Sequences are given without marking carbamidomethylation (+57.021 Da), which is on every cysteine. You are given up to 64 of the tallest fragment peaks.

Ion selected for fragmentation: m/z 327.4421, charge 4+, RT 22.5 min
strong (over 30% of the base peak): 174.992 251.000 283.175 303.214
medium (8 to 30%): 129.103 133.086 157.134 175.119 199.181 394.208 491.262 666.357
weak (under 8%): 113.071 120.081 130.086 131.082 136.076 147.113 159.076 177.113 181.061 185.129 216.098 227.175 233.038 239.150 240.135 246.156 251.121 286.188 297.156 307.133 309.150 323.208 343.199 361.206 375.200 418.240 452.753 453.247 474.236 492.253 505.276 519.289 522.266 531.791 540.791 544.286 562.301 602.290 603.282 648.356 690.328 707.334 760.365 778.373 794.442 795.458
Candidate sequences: {"LIASQKFTDKR": "99%"}
Mods: none
Elemental formula: C58H99N17O17
Share of listed intensity explained: 36%
Bond coverage: 8 of 10
Neutral mass: 1305.739 Da
Residues the ladder does not order: S4-Q5
Peak assignments:
* 120.081 = Imm-F
* 175.119 = y1
* 199.181 = a2
* 227.175 = b2
* 286.188 = y2-NH3
* 303.214 = y2
* 418.240 = y3
* 452.753 = y7-H2O++
* 453.247 = y7-NH3++
* 491.262 = int(SQKF)
* 505.276 = y8++
* 519.289 = y4
* 531.791 = y9-H2O++
* 540.791 = y9++
* 648.356 = y5-H2O
* 666.357 = y5
* 794.442 = y6

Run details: Sample: Homo sapiens. Cleaved with trypsin. Fragmentation type: HCD.